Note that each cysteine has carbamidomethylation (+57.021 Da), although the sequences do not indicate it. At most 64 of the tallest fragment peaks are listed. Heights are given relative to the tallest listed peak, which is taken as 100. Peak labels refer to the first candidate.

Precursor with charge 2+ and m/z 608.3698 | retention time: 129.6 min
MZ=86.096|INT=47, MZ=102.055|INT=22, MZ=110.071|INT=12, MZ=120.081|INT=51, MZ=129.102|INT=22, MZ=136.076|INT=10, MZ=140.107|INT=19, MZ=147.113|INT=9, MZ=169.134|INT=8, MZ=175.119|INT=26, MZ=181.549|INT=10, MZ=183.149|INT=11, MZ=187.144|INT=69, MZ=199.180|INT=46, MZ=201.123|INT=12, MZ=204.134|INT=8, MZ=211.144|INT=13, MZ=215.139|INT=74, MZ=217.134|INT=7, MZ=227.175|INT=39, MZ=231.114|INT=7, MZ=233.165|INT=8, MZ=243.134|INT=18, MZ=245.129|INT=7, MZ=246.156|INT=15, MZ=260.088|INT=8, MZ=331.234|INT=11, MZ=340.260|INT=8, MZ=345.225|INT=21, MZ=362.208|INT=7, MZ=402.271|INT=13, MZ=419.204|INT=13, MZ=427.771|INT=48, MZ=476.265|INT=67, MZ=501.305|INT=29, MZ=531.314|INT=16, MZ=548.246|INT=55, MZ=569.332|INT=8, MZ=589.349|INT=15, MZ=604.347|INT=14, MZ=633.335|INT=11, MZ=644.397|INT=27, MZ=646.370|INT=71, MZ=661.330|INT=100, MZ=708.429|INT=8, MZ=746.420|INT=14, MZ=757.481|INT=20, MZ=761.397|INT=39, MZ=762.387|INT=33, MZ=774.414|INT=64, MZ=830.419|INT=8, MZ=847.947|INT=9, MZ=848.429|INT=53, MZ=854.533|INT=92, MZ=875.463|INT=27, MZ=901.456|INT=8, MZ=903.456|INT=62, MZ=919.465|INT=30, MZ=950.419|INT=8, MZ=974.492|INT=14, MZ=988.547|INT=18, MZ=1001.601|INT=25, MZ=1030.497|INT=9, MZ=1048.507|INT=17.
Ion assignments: 147.113 = y1 +K | 331.234 = y2 +K[+56.0262] | 402.271 = y3 +A | 531.314 = y4 +E | 644.397 = y5 +I | 757.481 = y6 +L | 854.533 = y7 +P | 427.771 = y7²⁺ | 1001.601 = y8 +F | 501.305 = y8²⁺ | 215.139 = b2 +TL | 362.208 = b3 +F | 129.102 = y1-H2O | 187.144 = a2 | 708.429 = int(PLIEAK[+56.0262]) | 86.096 = immonium L/I | 102.055 = immonium E | 120.081 = immonium F
Proposed sequence: TLFPLIEAK[+56.0262]K, probability 90%
Mods: propionylation on K9; Chemical formula: C59H98N12O15; Monoisotopic mass: 1214.7275 Da; Mass error: -2.0 ppm; Taxon: Homo sapiens; Observed mass: 1214.725 Da

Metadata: Species in the dataset: Escherichia coli and Homo sapiens. The proteins were cleaved with trypsin. Spectra from Orbitrap Eclipse, fragmentation method HCD.